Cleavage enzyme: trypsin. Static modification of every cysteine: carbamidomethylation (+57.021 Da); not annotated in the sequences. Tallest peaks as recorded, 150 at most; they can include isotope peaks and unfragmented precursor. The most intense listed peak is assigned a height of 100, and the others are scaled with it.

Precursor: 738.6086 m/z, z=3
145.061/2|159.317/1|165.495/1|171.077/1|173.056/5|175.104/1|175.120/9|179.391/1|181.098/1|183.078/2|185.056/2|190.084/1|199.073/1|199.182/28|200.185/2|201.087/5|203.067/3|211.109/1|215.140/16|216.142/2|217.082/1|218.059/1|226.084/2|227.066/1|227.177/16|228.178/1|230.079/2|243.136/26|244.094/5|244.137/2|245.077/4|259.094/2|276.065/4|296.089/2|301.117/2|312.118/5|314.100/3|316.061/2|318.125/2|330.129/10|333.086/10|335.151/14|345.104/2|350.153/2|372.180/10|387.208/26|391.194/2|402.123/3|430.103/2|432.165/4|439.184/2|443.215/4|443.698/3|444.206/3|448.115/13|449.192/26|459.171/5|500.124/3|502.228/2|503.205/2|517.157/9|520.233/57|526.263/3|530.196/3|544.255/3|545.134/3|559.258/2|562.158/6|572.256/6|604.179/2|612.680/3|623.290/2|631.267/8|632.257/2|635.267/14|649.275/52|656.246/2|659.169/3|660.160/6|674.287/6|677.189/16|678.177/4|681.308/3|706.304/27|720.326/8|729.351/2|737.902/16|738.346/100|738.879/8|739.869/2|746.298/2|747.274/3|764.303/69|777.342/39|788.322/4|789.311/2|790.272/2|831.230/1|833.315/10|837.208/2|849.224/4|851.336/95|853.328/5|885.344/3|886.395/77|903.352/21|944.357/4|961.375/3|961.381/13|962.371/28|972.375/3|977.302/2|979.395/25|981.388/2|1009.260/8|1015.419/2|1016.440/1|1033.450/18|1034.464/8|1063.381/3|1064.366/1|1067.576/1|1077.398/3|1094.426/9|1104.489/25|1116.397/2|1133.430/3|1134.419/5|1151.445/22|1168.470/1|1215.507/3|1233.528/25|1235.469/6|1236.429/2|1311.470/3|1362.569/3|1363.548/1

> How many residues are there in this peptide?
19 residues in total.

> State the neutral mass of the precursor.
Mass (neutral) 2212.804 Da, computed as (m/z − 1.00728) × 3.

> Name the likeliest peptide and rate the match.
- LLCN[Deamidated]GDNDCGDQSDEANCR (prob. 98%)

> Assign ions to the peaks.
145.061 internal N[Deamidated]G-CO; 173.056 internal N[Deamidated]G; 175.120 y1; 183.078 internal EA-H2O; 185.056 internal SD-H2O; 199.182 a2; 200.185 a2 M+1; 201.087 internal EA; 203.067 internal SD; 217.082 internal DE-CO; 218.059 internal CG; 227.066 internal DE-H2O; 227.177 b2; 228.178 b2 M+1; 230.079 internal DN; 244.094 internal DQ; 245.077 internal DE; 276.065 internal CN[Deamidated]; 301.117 internal GDQ; 318.125 y2-NH3; 333.086 internal CN[Deamidated]G; 335.151 y2; 345.104 internal DND; 387.208 b3; 432.165 y3-NH3; 448.115 internal CN[Deamidated]GD; 449.192 y3; 503.205 y4-NH3; 520.233 y4; 559.258 b5; 631.267 y5-H2O; 649.275 y5; 656.246 y11²⁺; 674.287 b6; 746.298 y6-H2O; 747.274 y6-NH3; 764.303 y6; 788.322 b7; 851.336 y7; 885.344 b8-H2O; 903.352 b8; 961.381 y8-H2O; 962.371 y8-NH3; 979.395 y8; 1063.381 b9; 1077.398 y9-NH3; 1094.426 y9; 1133.430 y10-H2O; 1134.419 y10-NH3; 1151.445 y10; 1311.470 y11

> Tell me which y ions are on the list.
y1, y2, y3, y4, y5, y6, y7, y8, y9, y10 and y11.

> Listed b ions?
b2, b3, b5, b6, b7, b8 and b9.